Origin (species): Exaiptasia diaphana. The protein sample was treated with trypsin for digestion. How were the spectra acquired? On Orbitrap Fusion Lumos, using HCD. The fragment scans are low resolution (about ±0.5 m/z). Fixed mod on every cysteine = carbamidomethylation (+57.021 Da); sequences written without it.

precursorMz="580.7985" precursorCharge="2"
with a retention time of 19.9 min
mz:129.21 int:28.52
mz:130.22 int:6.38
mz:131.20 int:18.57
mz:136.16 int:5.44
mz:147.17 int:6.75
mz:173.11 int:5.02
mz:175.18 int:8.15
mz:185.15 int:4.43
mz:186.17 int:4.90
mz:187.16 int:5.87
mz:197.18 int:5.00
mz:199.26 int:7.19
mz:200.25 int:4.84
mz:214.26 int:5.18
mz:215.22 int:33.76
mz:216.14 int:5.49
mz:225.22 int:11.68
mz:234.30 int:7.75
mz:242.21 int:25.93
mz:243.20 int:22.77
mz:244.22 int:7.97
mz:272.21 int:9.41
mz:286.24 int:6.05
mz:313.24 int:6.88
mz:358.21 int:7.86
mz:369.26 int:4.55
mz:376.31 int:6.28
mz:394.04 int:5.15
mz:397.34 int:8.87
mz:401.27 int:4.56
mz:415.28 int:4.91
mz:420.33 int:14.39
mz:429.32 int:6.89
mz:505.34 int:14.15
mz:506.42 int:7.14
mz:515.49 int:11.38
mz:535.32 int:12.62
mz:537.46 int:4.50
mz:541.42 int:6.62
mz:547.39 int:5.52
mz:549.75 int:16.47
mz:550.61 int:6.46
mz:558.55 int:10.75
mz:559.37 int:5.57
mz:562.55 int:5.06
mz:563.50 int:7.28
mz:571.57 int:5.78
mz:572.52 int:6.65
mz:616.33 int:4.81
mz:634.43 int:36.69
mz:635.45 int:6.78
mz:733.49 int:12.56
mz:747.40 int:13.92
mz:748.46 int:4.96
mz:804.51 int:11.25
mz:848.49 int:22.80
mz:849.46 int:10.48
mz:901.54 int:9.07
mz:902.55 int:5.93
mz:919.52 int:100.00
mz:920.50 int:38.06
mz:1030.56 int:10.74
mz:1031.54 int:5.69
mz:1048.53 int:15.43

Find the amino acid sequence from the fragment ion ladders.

The precursor ion (m/z 580.7985, charge 2+) has a neutral mass of 1159.582 Da.

Series: y; read from: C-terminus; start: water plus a proton (19.018):
y1 175.18: +156.16 = R
y3 376.31: +201.13 = a gap that could be N + S
y4 505.34: +129.03 = E
y5 634.43: +129.09 = E
y6 747.40: +112.97 = L/I
y7 848.49: +101.09 = T
y8 919.52: +71.03 = A
The last y ion falls 241.07 short of MH+, which corresponds to a gap that could be K/Q + L/I

b ions, from the N-terminus, starting at a proton (1.007):
b2 242.21: +241.20 = a gap that could be K/Q + L/I
b3 313.24: +71.03 = A

Together the steps give (241.20 Da)ATLEE(201.13 Da)R, with each open stretch written as its mass. Mass does not tell L from I, so L stands for either.

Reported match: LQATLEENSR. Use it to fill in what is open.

241.20: LQ, 241.143 by calculation
201.13: NS, 201.075 by calculation
Calculated mass 1159.583 Da; observed 1159.582 Da.

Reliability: 99%
Fragment matches:
919.52	y8
920.50	y8 iso1
634.43	y5
242.21	b2
848.49	y7
505.34	y4
747.40	y6
225.22	b2-NH3
515.49	y9-H2O^2
1030.56	y9-NH3
849.46	y7 iso1
901.54	y8-H2O
397.34	b4-NH3
175.18	y1
358.21	y3-H2O
313.24	b3
635.45	y5 iso1
376.31	y3
1031.54	y9-NH3 iso1
214.26	a2
748.46	y6 iso1
616.33	y5-H2O